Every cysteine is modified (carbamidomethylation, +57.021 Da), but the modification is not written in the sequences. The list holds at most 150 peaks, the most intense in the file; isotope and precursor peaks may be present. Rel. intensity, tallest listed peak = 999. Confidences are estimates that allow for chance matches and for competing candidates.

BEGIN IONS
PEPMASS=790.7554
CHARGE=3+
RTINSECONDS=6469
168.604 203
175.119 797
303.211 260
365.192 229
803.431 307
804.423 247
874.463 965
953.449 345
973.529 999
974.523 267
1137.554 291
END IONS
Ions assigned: [(175.119, "y1"), (303.211, "y2"), (803.431, "y6"), (874.463, "y7"), (973.529, "y8"), (365.192, "b3"), (953.449, "b8"), (1137.554, "b10")]
Top hit: LNHMQSLELAFLVAEELEKR
Confidence: probable
Mods: none | Elemental formula: C105H172N28O32S | Matched intensity: 85% | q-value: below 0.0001 | Observed mass: 2369.244 Da

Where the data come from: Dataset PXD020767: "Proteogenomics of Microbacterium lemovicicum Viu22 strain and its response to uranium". Source species: Microbacterium sp. LEw-1055. Recorded for this sample: strain: Viu22. Cleaved with trypsin. Data acquired on Q Exactive HF.